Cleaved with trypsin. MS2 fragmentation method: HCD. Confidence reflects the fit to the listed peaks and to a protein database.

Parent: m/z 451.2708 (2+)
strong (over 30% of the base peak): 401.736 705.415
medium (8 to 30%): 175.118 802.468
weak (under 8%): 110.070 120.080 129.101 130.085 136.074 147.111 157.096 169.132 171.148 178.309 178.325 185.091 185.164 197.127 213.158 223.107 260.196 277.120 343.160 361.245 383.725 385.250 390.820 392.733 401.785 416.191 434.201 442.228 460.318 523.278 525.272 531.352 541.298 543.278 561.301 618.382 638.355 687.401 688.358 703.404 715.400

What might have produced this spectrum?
{"VPSSAVTLK": 0.99}

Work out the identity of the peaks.
y8++ 401.74, y7 705.42, y8 802.47, y6 618.38, a2 169.13, b2 197.13, int PS 185.09, y8-H2O++ 392.73, y3 361.25, y1 147.11, int PS-CO 157.10, y1-H2O 129.10, y2 260.20, y5 531.35, b5 442.23, y7-H2O 687.40, y1-NH3 130.09, int PSSAVT 543.28, int PSSA 343.16, b6 541.30, y4 460.32, b6-H2O 523.28

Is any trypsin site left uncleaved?
Missed sites: 0.

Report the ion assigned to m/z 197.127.
The signal at m/z 197.127 is annotated b2: the first 2 residues (VP), charge 1+.

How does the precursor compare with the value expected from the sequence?
The calculated value is m/z 451.2713, and the resulting error is -1.1 ppm.

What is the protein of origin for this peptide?
RHTO0S03e05622g1_1 (RHTO0S_03e05622g, A0A061AKW3, Rhodotorula toruloides), residues 287 to 295; number of other genes with the same peptide: 1.